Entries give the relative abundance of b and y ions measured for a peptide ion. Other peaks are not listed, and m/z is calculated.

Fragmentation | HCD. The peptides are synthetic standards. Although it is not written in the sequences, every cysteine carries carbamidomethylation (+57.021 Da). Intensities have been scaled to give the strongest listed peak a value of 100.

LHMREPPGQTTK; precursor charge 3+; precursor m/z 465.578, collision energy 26
147.113	5	y1
248.160	3	y2
251.150	29	b2
269.650	3	b4 2+
334.171	15	b5 2+
349.208	1	y3
364.701	9	y7 2+
382.191	3	b3
382.697	13	b6 2+
431.224	1	b7 2+
459.734	1	b8 2+
507.272	4	y9 2+
523.764	6	b9 2+
534.288	4	y5
572.793	100	y10 2+
574.287	7	b10 2+
624.811	2	b11 2+
631.341	15	y6
641.322	35	y11 2+
667.334	8	b5
728.394	13	y7
764.387	1	b6

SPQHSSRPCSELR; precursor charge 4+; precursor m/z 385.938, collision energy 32
175.119	23	y1
185.092	3	b2
225.608	1	b4 2+
288.203	49	y2
381.184	6	y6 2+
410.200	18	y10 3+
417.246	6	y3
450.210	3	b4
456.210	7	b12 3+
459.235	3	y7 2+
485.237	13	y12 3+
502.751	23	y8 2+
504.278	7	y4
519.233	1	b9 2+
546.267	100	y9 2+
614.796	98	y10 2+
664.308	3	y5
678.826	34	y11 2+
683.812	1	b12 2+
761.361	20	y6

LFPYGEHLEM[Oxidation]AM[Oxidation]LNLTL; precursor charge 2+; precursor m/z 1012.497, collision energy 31
132.102	9	y1
261.160	87	b2
346.234	7	y3
358.213	13	b3
617.284	8	b10 2+
652.803	100	b11 2+
707.340	12	b6
726.320	43	b12 2+
839.884	14	b14 2+
844.399	24	b7
882.421	7	y15 2+
896.426	20	b15 2+
957.483	31	b8
1086.526	42	b9
1233.561	28	b10
1304.598	68	b11
1451.633	33	b12
1564.717	11	b13
1678.760	10	b14

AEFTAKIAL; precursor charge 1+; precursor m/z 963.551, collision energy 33
201.087	63	b2
348.155	48	b3
444.318	31	y4
449.203	62	b4
515.355	8	y5
520.240	45	b5
648.335	16	b6
761.419	100	b7
832.456	34	b8